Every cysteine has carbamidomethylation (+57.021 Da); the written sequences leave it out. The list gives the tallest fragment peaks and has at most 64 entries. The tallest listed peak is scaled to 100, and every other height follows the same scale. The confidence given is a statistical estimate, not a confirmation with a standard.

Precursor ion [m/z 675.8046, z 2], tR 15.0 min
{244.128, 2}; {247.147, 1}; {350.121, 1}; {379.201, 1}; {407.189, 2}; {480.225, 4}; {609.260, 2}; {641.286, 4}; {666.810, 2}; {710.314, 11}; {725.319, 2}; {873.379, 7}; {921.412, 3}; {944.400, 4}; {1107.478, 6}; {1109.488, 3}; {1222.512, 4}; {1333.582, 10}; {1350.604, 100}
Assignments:
  480.225 y4
  609.260 y5
  710.314 y6
  873.379 y7
  944.400 y8
  1107.478 y9
  1222.512 y10
  244.128 b2
  407.189 b3
  641.286 b5
  725.319 b6-17
  379.201 a3
  666.810 precursor-18(2+)
  1350.604 precursor
Assignment: KDYAYTESSMR (more likely than not, 70%) / KDYAYTEASM[Oxidation]R (less likely, 30%)
More than one peptide fits the precursor and some of the fragments.
Measured neutral mass: 1349.595 Da

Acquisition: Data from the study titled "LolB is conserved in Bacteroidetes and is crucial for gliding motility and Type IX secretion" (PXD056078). The biological material was derived from Flavobacterium johnsoniae. The peptides result from digestion with trypsin. Data were collected on timsTOF Pro.